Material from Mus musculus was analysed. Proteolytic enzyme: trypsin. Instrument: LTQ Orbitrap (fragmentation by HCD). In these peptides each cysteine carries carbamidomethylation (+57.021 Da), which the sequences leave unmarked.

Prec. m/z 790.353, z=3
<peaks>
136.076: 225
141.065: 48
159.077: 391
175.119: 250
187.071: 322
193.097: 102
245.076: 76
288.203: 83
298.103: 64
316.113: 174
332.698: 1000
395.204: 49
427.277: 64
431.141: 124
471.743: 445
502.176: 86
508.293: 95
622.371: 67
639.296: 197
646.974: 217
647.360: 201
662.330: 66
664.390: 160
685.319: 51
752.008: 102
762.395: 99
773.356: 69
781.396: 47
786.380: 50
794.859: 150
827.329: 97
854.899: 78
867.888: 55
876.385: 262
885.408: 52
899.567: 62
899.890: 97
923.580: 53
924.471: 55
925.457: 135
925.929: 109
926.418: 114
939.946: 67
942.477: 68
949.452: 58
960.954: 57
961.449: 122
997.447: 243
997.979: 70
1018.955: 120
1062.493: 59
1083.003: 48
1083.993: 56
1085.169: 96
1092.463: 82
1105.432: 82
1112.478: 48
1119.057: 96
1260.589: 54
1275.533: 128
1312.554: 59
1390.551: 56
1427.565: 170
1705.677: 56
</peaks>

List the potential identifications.
DAEDAVYGRDGYDYDGYRLR
Match probability: 99%
Other candidates: none close

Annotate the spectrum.
| m/z | ion |
|---|---|
| 175.119 | y1 |
| 288.203 | y2 |
| 664.390 | y5 |
| 332.698 | y5^2 |
| 942.477 | y7 |
| 471.743 | y7^2 |
| 639.296 | y10^2 |
| 685.319 | y17^3 |
| 752.008 | y19^3 |
| 187.071 | b2 |
| 316.113 | b3 |
| 431.141 | b4 |
| 502.176 | b5 |
| 1092.463 | b10 |
| 1312.554 | b12 |
| 1427.565 | b13 |
| 1705.677 | b15 |
| 427.277 | y3-17 |
| 647.360 | y5-17 |
| 762.395 | y6-17 |
| 924.471 | y7-18 |
| 925.457 | y7-17 |
| 794.859 | y13-17^2 |
| 876.385 | y14-17^2 |
| 925.929 | y15-17^2 |
| 960.954 | y16-18^2 |
| 961.449 | y16-17^2 |
| 1018.955 | y17-17^2 |
| 298.103 | b3-18 |
| 159.077 | a2 |
| 245.076 | internal ED |
| 136.076 | imm Y |